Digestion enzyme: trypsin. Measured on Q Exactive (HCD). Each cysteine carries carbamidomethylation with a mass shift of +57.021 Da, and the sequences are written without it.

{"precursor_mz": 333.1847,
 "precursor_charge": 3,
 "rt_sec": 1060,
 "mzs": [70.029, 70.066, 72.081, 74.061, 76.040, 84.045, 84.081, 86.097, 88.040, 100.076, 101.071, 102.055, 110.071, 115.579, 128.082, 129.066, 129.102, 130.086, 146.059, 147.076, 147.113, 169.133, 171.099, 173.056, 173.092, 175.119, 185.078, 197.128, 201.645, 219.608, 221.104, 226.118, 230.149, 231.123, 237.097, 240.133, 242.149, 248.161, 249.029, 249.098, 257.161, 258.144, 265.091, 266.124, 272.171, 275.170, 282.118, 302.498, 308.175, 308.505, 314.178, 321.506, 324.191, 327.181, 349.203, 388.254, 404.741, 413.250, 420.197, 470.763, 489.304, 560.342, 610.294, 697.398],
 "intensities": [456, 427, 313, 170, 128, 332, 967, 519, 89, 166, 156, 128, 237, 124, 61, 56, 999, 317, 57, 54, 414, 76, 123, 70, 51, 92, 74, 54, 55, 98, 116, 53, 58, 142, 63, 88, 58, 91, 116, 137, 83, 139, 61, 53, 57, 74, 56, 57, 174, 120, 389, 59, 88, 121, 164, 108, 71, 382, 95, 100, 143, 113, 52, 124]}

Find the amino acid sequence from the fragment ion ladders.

Taking the precursor at m/z 333.1847 with its charge of 3+, we get a neutral mass of 996.532 Da.

y ladder as read from the C-terminus, with water plus a proton (19.018) as the base:
y1 147.113: +128.095 = K
y2 275.170: +128.057 = Q
y3 388.254: +113.084 = L/I
y4 489.304: +101.050 = T
y5 560.342: +71.038 = A
y6 697.398: +137.056 = H
Taking the last y ion from MH+ leaves 300.14 = maybe H + Y, or N + W; order not shown

b ions in order from the N-terminus, measured from a proton (1.007):
b2 173.056: +172.049 = maybe D + G; order not shown
b ion 610.294: +437.238 = an unassigned stretch
Mass difference, last b ion to MH+ minus H2O: 369.23 = an unassigned stretch

From b 173.056, y 697.398 and the neutral mass: 128.09 = K

Combined: [gap 172.049]KHATLQK. These steps give only the mass of each gap. L stands for leucine or isoleucine, which have the same mass.

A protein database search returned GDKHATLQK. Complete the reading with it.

172.049 = GD (calculated 172.048)
The whole peptide comes to 996.535 Da, against 996.532 measured.

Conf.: 0.99
Fragment annotation:
- 74.061: y1++
- 84.045: imm. Q-NH3
- 84.081: imm. K-NH3
- 86.097: imm. L/I
- 88.040: imm. D
- 101.071: imm. Q
- 110.071: imm. H
- 129.102: y1-H2O
- 130.086: y1-NH3
- 147.113: y1
- 173.056: b2
- 219.608: b4++
- 257.161: y2-H2O
- 258.144: y2-NH3
- 275.170: y2
- 314.178: y8+++
- 327.181: parent-H2O+++
- 349.203: y6++
- 388.254: y3
- 404.741: y7-NH3++
- 413.250: y7++
- 420.197: b4-H2O
- 470.763: y8++
- 489.304: y4
- 560.342: y5
- 610.294: b6
- 697.398: y6